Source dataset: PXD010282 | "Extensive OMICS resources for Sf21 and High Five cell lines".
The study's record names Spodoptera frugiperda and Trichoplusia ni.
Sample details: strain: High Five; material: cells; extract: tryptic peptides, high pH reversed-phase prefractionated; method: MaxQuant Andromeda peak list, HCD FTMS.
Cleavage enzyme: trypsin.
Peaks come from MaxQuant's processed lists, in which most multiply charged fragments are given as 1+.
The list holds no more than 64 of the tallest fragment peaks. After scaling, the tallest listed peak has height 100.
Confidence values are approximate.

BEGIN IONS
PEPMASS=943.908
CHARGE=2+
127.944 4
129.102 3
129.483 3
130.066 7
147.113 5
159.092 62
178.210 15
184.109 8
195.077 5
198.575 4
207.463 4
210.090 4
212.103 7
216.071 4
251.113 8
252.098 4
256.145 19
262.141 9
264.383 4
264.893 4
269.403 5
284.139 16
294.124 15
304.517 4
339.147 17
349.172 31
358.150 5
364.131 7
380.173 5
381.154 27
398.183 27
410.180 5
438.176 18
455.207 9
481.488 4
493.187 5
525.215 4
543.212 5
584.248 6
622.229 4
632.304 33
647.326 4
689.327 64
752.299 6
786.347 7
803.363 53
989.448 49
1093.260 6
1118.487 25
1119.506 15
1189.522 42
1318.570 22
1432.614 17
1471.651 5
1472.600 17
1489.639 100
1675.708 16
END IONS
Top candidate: NPWGNEAEWNGPWSDK (prob. 0.99)
Modifications: none | Calculated mass: 1885.8020 Da | Explained intensity: 81% | Neutral mass: 1885.801 Da | Order not fixed by the main ion series: N1-P2, P12-W13
What each peak is:
1489.639  y13
689.327  y6
159.092  immonium W
803.363  y7
989.448  y8
1189.522  y10
632.304  y5
349.172  y3
398.183  b3
381.154  b3-NH3
1118.487  y9
1318.570  y11
256.145  int(PW-CO)
438.176  b4-NH3
1472.600  y13-NH3
1432.614  y12
284.139  int(PW)
1675.708  y14
262.141  y2
455.207  b4
184.109  a2
786.347  y7-NH3
212.103  b2
752.299  b7-NH3
584.248  int(PWGNE)
380.173  b3-H2O
195.077  b2-NH3
147.113  y1
358.150  int(WGN)
129.102  y1-H2O